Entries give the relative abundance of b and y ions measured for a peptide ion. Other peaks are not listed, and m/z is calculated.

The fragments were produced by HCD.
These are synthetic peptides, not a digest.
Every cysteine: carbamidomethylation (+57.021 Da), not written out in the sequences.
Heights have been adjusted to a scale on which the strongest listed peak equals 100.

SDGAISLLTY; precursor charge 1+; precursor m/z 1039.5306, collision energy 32
182.081 4 y1+
203.066 4 b2+
260.088 33 b3+
283.129 28 y2+
331.125 100 b4+
396.213 5 y3+
444.209 47 b5+
531.241 46 b6+
644.325 34 b7+
757.409 8 b8+
858.457 5 b9+

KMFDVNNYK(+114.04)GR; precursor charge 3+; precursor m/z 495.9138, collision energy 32
175.119 11 y1+
232.140 70 y2+
237.643 2 y3++
260.143 4 b2+
319.174 9 y4++
376.196 3 y5++
407.211 9 b3+
425.200 4 b7++
474.278 100 y3+
522.238 44 b4+
621.307 26 b5+
637.342 53 y4+
735.349 21 b6+
751.385 34 y5+
849.392 16 b7+
865.427 16 y6+
964.496 4 y7+
1012.456 4 b8+
1079.523 3 y8+
1226.591 2 y9+

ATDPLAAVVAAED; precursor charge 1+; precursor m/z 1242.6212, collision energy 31
288.119 6 b3+
385.172 6 b4+
405.162 6 y4+
498.256 23 b5+
569.293 59 b6+
640.330 93 b7+
739.398 100 b8+
838.467 36 b9+
909.504 20 b10+
980.541 7 b11+

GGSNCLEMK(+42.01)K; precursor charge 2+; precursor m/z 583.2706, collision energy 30
115.050 10 b2+
147.113 56 y1+
202.082 23 b3+
316.125 22 b4+
317.218 60 y2+
425.712 12 y6++
448.259 71 y3+
476.156 12 b5+
482.733 12 y7++
526.249 6 y8++
554.760 1 y9++
577.301 100 y4+
589.240 4 b6+
690.385 96 y5+
718.282 2 b7+
849.323 3 b8+
850.416 73 y6+
964.459 22 y7+
1019.428 1 b9+
1051.491 6 y8+

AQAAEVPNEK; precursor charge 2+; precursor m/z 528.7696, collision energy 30
147.113 1 y1+
200.103 70 b2+
271.140 25 b3+
276.155 2 y2+
342.177 4 b4+
390.198 2 y3+
471.220 3 b5+
487.251 76 y4+
493.251 1 y9++
570.288 1 b6+
586.320 22 y5+
715.362 19 y6+
786.399 37 y7+
857.436 100 y8+

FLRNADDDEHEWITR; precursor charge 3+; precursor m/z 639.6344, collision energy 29
175.119 29 y1+
261.160 6 b2+
276.167 12 y2+
389.251 23 y3+
417.261 4 b3+
421.219 49 y6++
474.215 6 b8++
485.741 39 y7++
543.254 18 y8++
575.330 77 y4+
600.768 24 y9++
607.265 46 b10++
658.281 6 y10++
671.787 54 b11++
704.373 100 y5+
717.368 23 b6+
750.821 22 y12++
764.826 13 b12++
821.368 13 b13++
832.395 19 b7+
841.432 19 y6+
885.414 4 y14++
947.422 72 b8+
970.474 5 y7+
1076.464 58 b9+

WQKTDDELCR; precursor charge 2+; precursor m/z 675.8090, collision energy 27
175.119 10 y1+
315.145 51 b2+
335.150 5 y2+
443.240 4 b3+
448.234 7 y3+
518.740 51 y8++
577.276 18 y4+
582.769 16 y9++
692.303 13 y5+
774.342 6 b6+
807.330 22 y6+
908.378 84 y7+
1036.473 100 y8+
1164.531 7 y9+
1176.499 5 b9+

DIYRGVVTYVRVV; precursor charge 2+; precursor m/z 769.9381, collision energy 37
118.086 3 y1+
217.155 10 y2+
229.118 23 b2+
352.690 1 b6++
373.256 8 y3+
392.182 2 b3+
452.748 6 b8++
472.324 7 y4+
548.283 15 b4+
574.351 8 y10++
605.304 4 b5+
635.388 9 y5+
655.883 11 y11++
661.864 50 b11++
704.373 10 b6+
711.399 6 b12++
712.425 100 y12++
736.435 28 y6+
803.441 19 b7+
835.504 31 y7+
904.489 26 b8+
934.572 10 y8+
991.594 66 y9+
1067.552 29 b9+
1166.620 12 b10+

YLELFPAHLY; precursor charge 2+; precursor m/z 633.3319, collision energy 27
182.081 32 y1+
277.155 73 b2+
295.165 13 y2+
406.197 48 b3+
432.224 24 y3+
519.281 14 b4+
600.314 100 y5+
747.382 70 y6+
860.466 39 y7+
971.499 23 b8+
989.509 99 y8+
1102.593 17 y9+

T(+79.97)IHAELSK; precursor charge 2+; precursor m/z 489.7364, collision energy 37
147.113 71 y1+
234.145 55 y2+
342.687 100 y6++
347.229 26 y3+
399.229 6 y7++
476.271 19 y4+
547.309 69 y5+
684.367 64 y6+
797.452 10 y7+